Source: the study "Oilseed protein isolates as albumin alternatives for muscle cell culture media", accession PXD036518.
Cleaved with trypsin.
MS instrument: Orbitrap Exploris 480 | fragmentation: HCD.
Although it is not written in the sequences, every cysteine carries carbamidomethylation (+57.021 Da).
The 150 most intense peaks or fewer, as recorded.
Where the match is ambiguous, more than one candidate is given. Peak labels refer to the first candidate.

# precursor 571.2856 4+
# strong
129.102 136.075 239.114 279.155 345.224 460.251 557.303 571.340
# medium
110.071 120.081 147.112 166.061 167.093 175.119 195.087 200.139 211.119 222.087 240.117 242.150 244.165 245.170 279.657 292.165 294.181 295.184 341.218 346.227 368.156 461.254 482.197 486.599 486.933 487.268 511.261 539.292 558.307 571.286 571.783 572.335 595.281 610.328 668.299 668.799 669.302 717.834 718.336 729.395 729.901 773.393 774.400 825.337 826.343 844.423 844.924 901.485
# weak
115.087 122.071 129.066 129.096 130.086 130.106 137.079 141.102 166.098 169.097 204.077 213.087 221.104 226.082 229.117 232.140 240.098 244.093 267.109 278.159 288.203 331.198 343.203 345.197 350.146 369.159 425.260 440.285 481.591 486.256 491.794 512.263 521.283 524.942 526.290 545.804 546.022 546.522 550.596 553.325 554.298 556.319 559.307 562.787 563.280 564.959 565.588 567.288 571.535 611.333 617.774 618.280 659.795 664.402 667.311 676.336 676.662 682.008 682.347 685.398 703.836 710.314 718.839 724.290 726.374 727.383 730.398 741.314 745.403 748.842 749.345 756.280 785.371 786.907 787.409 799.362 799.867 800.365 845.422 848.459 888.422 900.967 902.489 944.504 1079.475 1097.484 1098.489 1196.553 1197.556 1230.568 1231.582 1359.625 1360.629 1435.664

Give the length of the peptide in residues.
20 residues in total.

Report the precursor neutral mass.
A neutral mass of 2281.113 Da follows from (m/z − 1.00728) × 4.

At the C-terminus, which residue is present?
Arginine, i.e. R.

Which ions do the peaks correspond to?
175.12 -> y_1+, 232.14 -> y_2+, 345.22 -> y_3+, 460.25 -> y_4+, 557.30 -> y_5+, 279.16 -> y_5++, 685.40 -> y_6+, 343.20 -> y_6++, 848.46 -> y_7+, 729.40 -> y_13++, 486.60 -> y_13+++, 786.91 -> y_14++, 524.94 -> y_14+++, 844.42 -> y_15++, 563.28 -> y_15+++, 900.97 -> y_16++, 682.01 -> y_18+++, 546.02 -> y_19++++, 239.11 -> b_2+, 368.16 -> b_3+, 482.20 -> b_4+, 595.28 -> b_5+, 710.31 -> b_6+, 825.34 -> b_7+, 668.30 -> b_12++, 717.83 -> b_13++, 799.36 -> b_14++, 221.10 -> b_2-H2O+, 350.15 -> b_3-H2O+, 211.12 -> a_2+, 567.29 -> a_5+, 571.29 -> precursor++++, 141.10 -> internal PA-CO, 169.10 -> internal PA, 213.09 -> internal DP, 226.08 -> internal EN-H2O, 229.12 -> internal ID, 244.09 -> internal EN, 267.11 -> internal HE, 292.17 -> internal YK, 511.26 -> internal PARAD, 610.33 -> internal PARADV, 110.07 -> imm H, 136.08 -> imm Y, 137.08 -> imm Y iso1, 240.12 -> b_2+ iso1, 279.66 -> y_5++ iso1, 346.23 -> y_3+ iso1, 369.16 -> b_3+ iso1, 461.25 -> y_4+ iso1, 486.93 -> y_13+++ iso1, 487.27 -> y_13+++ iso2, 512.26 -> internal PARAD iso1, 558.31 -> y_5+ iso1, 559.31 -> y_5+ iso2, 571.54 -> precursor++++ iso1, 611.33 -> internal PARADV iso1, 668.80 -> b_12++ iso1, 669.30 -> b_12++ iso2, 682.35 -> y_18+++ iso1, 718.34 -> b_13++ iso1, 718.84 -> b_13++ iso2, 729.90 -> y_13++ iso1, 730.40 -> y_13++ iso2, 787.41 -> y_14++ iso1, 799.87 -> b_14++ iso1, 800.37 -> b_14++ iso2, 826.34 -> b_7+ iso1, 844.92 -> y_15++ iso1, 845.42 -> y_15++ iso2

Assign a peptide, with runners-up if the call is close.
1) THENIDDPARADVYKPN(deam)LGR [secure, 99%]